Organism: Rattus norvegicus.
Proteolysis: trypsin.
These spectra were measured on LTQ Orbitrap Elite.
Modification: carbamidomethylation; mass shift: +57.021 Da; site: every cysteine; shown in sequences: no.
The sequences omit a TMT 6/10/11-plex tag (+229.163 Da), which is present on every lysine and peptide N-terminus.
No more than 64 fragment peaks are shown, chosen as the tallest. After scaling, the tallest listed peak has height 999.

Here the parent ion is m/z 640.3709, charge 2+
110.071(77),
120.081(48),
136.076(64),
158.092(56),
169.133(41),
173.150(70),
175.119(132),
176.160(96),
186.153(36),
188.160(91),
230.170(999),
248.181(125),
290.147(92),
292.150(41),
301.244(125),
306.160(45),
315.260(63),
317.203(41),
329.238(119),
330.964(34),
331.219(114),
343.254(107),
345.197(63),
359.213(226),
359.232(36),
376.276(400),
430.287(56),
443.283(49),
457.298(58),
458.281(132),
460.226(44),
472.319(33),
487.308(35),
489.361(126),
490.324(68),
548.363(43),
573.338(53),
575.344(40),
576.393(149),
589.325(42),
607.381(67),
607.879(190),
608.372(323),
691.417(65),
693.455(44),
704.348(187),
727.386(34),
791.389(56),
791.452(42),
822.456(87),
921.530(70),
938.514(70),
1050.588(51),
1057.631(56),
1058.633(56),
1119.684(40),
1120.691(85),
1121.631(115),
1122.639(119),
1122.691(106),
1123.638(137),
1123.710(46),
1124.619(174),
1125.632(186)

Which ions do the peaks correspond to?
y1 +K at 376.276, y2 +L at 489.361, y3 +S at 576.393, y4 +D at 691.417, y5 +M at 822.456, y6 +V at 921.530, b1 +E at 359.213, b2 +V at 458.281, b3 +M at 589.325, b4 +D at 704.348, b5 +S at 791.389, a1 at 331.219, a2 at 430.287, tag ion at 230.170

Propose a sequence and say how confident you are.
EVMDSLK (99%)

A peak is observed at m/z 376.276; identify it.
For m/z 376.276, the assignment is y1: the last residue (K), charge 1+.